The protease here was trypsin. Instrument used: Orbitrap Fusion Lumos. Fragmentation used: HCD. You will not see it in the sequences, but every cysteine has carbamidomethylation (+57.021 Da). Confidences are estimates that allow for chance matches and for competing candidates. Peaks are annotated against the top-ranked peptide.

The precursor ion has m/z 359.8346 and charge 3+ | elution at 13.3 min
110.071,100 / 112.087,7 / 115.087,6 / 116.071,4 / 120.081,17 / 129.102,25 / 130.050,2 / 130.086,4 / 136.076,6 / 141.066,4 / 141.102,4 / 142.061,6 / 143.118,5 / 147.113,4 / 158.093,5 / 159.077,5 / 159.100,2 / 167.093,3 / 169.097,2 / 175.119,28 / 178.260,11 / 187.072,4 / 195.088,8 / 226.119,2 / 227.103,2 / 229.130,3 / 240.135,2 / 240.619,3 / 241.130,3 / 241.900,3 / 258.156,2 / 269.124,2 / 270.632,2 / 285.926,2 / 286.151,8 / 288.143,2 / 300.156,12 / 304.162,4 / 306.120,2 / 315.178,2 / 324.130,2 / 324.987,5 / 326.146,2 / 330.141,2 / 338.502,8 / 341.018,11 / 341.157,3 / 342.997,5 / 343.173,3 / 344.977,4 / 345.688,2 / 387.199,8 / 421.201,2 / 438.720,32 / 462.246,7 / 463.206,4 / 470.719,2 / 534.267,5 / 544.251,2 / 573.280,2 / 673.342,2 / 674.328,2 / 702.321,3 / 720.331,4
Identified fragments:
y_1 175.119
y_2 304.162
y_7++ 470.719
b_2 195.088
b_3 324.130
b_4++ 240.619
y_1-NH3 158.093
y_2-H2O 286.151
y_3-CH4SO 387.199
y_4-CH4SO 534.267
y_7-CH4SO++ 438.720
b_3-H2O 306.120
b_4-NH3 463.206
a_2 167.093
precursor-CH4SO+++ 338.502
GE-CO internal 159.077
GE internal 187.072
GER internal 343.173
imm. H 110.071
imm. R-NH3 112.087
imm. F 120.081
Call: HGERFM[+15.9949]ER [near certain, 99%]
Modified residues: oxidation on M6
Theoretical neutral mass: 1076.4822 Da
Error: -0.2 ppm
Bonds covered: 6 of 7
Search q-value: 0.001